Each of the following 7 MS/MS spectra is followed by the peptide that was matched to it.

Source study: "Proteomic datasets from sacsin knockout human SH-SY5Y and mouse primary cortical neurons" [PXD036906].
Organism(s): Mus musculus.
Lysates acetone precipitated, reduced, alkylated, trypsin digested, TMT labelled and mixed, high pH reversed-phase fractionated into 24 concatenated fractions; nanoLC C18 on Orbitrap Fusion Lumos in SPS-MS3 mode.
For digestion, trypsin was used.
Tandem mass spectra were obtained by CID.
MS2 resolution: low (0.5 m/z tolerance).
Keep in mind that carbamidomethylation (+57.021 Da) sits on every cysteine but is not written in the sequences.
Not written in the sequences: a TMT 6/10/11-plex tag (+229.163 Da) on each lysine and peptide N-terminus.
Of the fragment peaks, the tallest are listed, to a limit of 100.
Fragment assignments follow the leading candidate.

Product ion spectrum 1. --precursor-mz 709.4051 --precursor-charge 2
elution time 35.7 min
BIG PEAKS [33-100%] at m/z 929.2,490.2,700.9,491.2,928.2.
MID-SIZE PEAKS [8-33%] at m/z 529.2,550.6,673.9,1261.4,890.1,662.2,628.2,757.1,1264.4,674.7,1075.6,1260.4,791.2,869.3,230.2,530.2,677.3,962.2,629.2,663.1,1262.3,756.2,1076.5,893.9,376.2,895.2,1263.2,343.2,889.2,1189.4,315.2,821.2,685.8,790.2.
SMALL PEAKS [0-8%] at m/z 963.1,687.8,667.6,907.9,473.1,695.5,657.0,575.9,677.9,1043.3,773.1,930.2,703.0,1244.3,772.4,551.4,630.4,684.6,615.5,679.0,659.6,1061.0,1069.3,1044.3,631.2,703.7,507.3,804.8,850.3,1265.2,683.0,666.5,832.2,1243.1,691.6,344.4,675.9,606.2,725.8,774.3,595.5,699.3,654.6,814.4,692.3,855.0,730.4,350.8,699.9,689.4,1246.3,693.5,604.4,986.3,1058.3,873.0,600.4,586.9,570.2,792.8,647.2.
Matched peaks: y1 at 376.2 | y2 at 490.2 | y4 at 662.2 | y5 at 790.2 | y6 at 889.2 | y8 at 1075.6 | b1 at 343.2 | b3 at 529.2 | b4 at 628.2 | b5 at 756.2 | b7 at 928.2 | y2-17 at 473.1 | a1 at 315.2 | y8+i at 1076.5
Possible peptides:
* LGEVQGDNK [95%]
Theoretical neutral mass: 1416.7978 Da; Precursor mass error: -1.5 ppm; Cleavages seen: 6 of 8; Stretches of unproven order: G2-E3, G6-D7

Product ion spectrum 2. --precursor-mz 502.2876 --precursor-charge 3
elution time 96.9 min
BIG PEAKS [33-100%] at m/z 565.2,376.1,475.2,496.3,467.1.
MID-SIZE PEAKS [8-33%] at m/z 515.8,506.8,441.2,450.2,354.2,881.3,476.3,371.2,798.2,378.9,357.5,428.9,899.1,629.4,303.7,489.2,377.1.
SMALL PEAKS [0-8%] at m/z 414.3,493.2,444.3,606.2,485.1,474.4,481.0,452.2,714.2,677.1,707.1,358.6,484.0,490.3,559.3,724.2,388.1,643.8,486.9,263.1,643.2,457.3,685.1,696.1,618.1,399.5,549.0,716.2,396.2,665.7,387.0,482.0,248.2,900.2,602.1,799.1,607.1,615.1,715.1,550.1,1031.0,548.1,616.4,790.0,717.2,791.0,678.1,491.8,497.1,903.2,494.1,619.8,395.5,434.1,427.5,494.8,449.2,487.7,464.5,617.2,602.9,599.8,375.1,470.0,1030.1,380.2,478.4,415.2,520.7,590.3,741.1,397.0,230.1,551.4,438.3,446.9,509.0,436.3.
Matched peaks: y1 at 376.1 | y2 at 475.2 | y3 at 606.2 | y3^2 at 303.7 | y4^2 at 354.2 | b3 at 685.1 | b4 at 798.2 | b5 at 899.1 | b5^2 at 450.2 | b6^2 at 515.8 | b7^2 at 565.2 | b5-18 at 881.3 | b5-18^2 at 441.2 | b6-18^2 at 506.8 | p-18^3 at 496.3 | y1+i at 377.1 | y2+i at 476.3 | y3+i at 607.1 | b4+i at 799.1 | b5+i at 900.2
Possible peptides:
* EYYITMVK [95%]
Theoretical neutral mass: 1503.8413 Da; Precursor mass error: -0.2 ppm; Cleavages seen: 5 of 7; Stretches of unproven order: E1-Y3

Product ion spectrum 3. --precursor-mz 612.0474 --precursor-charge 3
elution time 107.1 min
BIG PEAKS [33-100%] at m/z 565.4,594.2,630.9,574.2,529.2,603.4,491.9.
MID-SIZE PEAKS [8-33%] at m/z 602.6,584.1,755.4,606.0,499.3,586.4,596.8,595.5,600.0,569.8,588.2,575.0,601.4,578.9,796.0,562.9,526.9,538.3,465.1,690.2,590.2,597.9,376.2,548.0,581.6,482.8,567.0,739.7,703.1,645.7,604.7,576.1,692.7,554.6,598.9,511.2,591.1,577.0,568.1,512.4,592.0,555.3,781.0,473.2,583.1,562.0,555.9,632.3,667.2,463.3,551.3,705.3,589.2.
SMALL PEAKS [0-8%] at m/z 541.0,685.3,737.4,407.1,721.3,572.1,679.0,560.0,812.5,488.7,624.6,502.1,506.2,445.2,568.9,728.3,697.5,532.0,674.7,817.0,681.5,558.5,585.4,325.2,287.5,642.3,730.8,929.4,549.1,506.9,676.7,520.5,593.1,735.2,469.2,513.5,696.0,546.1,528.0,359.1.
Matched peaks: y1 at 376.2 | y3 at 574.2 | y4 at 705.3 | b6 at 812.5 | b7^2 at 463.3 | b8^2 at 491.9 | b9^2 at 565.4 | b10^2 at 630.9
Possible peptides:
* TALLAIIGFMPTK [90%]
Theoretical neutral mass: 1833.1204 Da; Precursor mass error: +0.0 ppm; Cleavages seen: 6 of 12; Stretches of unproven order: T1-I6, P11-T12

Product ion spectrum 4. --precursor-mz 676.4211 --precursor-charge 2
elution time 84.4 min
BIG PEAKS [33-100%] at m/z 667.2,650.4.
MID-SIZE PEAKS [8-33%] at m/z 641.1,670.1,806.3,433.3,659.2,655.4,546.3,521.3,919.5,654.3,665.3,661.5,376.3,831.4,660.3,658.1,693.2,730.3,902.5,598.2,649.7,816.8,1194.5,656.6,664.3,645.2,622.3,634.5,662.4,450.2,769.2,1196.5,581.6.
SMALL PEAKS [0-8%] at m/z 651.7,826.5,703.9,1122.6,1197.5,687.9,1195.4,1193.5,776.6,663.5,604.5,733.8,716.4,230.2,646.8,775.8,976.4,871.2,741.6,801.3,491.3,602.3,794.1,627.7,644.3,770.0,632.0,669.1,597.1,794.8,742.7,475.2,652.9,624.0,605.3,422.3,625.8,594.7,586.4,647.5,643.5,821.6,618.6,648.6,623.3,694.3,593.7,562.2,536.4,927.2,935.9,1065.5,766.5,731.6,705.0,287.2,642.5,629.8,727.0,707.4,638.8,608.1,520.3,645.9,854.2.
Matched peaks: y1 at 376.3 | y2 at 433.3 | y3 at 546.3 | y4 at 659.2 | y5 at 730.3 | y6 at 831.4 | y7 at 902.5 | y8 at 1065.5 | b1 at 287.2 | b2 at 450.2 | b3 at 521.3 | b4 at 622.3 | b5 at 693.2 | b6 at 806.3 | b7 at 919.5 | b8 at 976.4 | a5 at 665.3 | p-18^2 at 667.2 | b4+i at 623.3 | y4+i at 660.3 | b5+i at 694.3
Possible peptides:
* GYATALIGK [99%]
Theoretical neutral mass: 1350.8277 Da; Precursor mass error: -0.0 ppm; Cleavages seen: 8 of 8; Stretches of unproven order: none

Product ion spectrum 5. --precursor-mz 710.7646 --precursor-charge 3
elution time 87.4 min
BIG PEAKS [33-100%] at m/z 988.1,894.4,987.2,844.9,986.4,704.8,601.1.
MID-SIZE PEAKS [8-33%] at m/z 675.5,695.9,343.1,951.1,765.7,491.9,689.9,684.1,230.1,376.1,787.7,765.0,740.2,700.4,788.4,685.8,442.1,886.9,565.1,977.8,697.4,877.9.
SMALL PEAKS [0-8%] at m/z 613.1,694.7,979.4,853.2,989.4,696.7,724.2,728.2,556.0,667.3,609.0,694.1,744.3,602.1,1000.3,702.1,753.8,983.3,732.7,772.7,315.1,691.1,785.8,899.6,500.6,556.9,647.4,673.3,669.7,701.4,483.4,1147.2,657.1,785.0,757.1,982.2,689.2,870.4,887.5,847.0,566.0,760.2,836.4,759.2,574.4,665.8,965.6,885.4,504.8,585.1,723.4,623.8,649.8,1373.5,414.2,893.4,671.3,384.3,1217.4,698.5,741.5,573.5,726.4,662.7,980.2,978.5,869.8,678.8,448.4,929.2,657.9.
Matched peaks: y1 at 376.1 | y3 at 601.1 | y5 at 870.4 | y9^2 at 673.3 | y12^2 at 787.7 | y13^2 at 844.9 | y14^2 at 894.4 | b1 at 343.1 | b2 at 442.1 | b5 at 684.1 | b8 at 1000.3 | b12^2 at 765.7 | b14^2 at 877.9 | y4-17 at 740.2 | a1 at 315.1 | a2 at 414.2 | p-18^3 at 704.8 | y3+i at 602.1
Possible peptides:
* LVNGATQSFIIRPQK [99%]
Theoretical neutral mass: 2129.2727 Da; Precursor mass error: -0.3 ppm; Cleavages seen: 9 of 14; Stretches of unproven order: G4-A5, Q7-S8, F9-I10, I11-R12, P13-Q14

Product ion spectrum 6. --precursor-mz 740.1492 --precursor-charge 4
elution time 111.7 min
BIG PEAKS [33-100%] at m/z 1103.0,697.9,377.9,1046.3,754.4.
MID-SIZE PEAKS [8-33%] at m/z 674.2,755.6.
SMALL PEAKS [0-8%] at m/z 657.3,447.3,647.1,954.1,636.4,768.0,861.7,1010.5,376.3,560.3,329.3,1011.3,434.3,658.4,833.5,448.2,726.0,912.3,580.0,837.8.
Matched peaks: y1 at 376.3 | y2 at 447.3 | y3 at 560.3 | y4 at 657.3 | y4^2 at 329.3 | y5 at 754.4 | y5^2 at 377.9 | b4 at 636.4 | b9^2 at 647.1 | b16^2 at 954.1 | b17^2 at 1010.5 | b17^3 at 674.2 | b18^2 at 1046.3 | b19^2 at 1103.0 | y2+i at 448.2 | y4+i at 658.4 | y5+i at 755.6
Possible peptides:
* HGPDTFFNFPGCSAAAIALPPIAK [90%]
Theoretical neutral mass: 2956.5675 Da; Precursor mass error: +0.1 ppm; Cleavages seen: 10 of 23; Stretches of unproven order: H1-D4, T5-F9, P10-A16

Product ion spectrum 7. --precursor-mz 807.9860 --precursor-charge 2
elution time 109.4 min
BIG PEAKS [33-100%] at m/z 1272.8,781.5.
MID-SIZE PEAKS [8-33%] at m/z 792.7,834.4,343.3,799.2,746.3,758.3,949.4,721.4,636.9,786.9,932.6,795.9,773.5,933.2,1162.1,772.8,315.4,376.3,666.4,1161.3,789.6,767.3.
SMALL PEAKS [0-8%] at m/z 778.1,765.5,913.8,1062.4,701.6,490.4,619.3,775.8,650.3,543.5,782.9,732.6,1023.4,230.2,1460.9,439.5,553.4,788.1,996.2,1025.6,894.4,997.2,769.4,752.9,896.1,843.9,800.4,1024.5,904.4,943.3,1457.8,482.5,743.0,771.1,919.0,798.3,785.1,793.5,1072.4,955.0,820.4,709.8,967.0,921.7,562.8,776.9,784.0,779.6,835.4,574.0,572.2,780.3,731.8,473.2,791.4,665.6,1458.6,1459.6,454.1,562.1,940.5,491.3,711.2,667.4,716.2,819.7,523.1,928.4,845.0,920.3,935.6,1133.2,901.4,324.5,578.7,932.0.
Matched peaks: y1 at 376.3 | y2 at 490.4 | y3 at 650.3 | y4 at 721.4 | y5 at 834.4 | y6 at 949.4 | y9 at 1272.8 | y9^2 at 636.9 | b1 at 343.3 | b3 at 553.4 | b4 at 666.4 | b5 at 781.5 | a1 at 315.4 | p-18^2 at 799.2 | y2+i at 491.3 | b4+i at 667.4 | y5+i at 835.4
Possible peptides:
* LPLLDIACNK [99%]
Theoretical neutral mass: 1613.9580 Da; Precursor mass error: -0.4 ppm; Cleavages seen: 8 of 9; Stretches of unproven order: P2-L3